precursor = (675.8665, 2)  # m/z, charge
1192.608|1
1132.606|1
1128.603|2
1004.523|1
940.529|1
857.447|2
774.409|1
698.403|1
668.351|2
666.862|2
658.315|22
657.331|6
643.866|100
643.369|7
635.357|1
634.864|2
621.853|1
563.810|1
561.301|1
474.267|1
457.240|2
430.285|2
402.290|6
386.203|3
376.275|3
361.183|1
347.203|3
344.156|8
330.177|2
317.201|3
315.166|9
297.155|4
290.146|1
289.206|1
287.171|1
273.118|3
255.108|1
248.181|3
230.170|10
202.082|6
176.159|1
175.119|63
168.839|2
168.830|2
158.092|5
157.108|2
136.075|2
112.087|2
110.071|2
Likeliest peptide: [TMT6plex]-SIM[Oxidation]ANIETAR
Reliability: near certain
Other contenders: none found
Modified residues: a TMT 6/10/11-plex tag on the N-terminus and oxidation on M3 | Error: +0.6 ppm | Intensity explained: 66% | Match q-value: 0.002 | Source protein: Ribonuclease J (rnj, A0ABX6NHR6) | Protein positions: 257-266 | Protein's organism: Oceanidesulfovibrio marinus | Residues the ladder does not order: A4-E7, T8-A9
Fragment matches: 112.087 = immonium R-NH3, 157.108 = y1-H2O+, 158.092 = y1-NH3+, 175.119 = y1+, 230.170 = intact tag, 289.206 = a1+, 317.201 = b1+, 330.177 = y3-NH3+, 347.203 = y3+, 402.290 = a2+, 430.285 = b2+, 643.866 = parent-CH4SO++, 666.862 = parent-H2O++, 698.403 = b5-CH4SO+, 774.409 = y7+, 857.447 = y8-CH4SO+, 940.529 = b7-CH4SO+, 1004.523 = b7+

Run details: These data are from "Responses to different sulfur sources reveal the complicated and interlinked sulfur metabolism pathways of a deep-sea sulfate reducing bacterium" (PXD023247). The sample is from Oceanidesulfovibrio marinus. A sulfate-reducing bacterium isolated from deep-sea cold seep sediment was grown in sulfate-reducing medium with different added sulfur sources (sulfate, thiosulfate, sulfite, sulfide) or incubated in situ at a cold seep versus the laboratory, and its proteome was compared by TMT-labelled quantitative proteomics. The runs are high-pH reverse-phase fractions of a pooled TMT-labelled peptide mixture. Experimental condition: run type: fraction series; strain: CS1; material: cells. Peptides were generated by digestion with trypsin. The instrument in this experiment was Q Exactive Plus; ions were fragmented by HCD.